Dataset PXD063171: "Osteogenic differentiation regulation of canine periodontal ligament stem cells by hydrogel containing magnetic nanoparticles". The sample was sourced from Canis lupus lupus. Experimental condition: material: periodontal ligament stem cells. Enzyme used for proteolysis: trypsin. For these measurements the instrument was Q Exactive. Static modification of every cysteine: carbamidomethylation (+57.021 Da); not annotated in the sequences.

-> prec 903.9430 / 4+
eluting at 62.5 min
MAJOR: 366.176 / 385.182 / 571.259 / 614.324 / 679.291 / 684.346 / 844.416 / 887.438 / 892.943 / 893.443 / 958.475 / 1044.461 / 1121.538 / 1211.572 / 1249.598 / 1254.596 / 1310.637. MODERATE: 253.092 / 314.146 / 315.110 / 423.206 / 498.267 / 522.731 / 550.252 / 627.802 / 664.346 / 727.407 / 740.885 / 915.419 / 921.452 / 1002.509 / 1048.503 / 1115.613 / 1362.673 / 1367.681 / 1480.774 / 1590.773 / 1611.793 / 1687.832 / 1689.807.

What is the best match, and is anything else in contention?
1. DHLPPPEEEPLILMCGPPPMIQYACLPNLDR [secure, 99%]

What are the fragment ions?
ion	m/z
y5	614.324
y6	727.407
y7	887.438
y8	958.475
y9	1121.538
y10	1249.598
y11	1362.673
y13	1590.773
y14	1687.832
y14^2	844.416
y15^2	892.943
y16^2	921.452
b2	253.092
b3	366.176
b8	915.419
b9	1044.461
b9^2	522.731
b10^2	571.259
b11	1254.596
b11^2	627.802
b12	1367.681
b12^2	684.346
b13	1480.774
b13^2	740.885
b14	1611.793
CGP internal	315.110
PPPM internal	423.206
PPPEE internal	550.252
PPPMIQ internal	664.346
PPPEEE internal	679.291
y15^2 M+1	893.443

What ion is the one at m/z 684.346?
Ion b12^2 is the peak at m/z 684.346: the first 12 residues (DHLPPPEEEPLI), charge 2+.

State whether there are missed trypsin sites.
None were missed.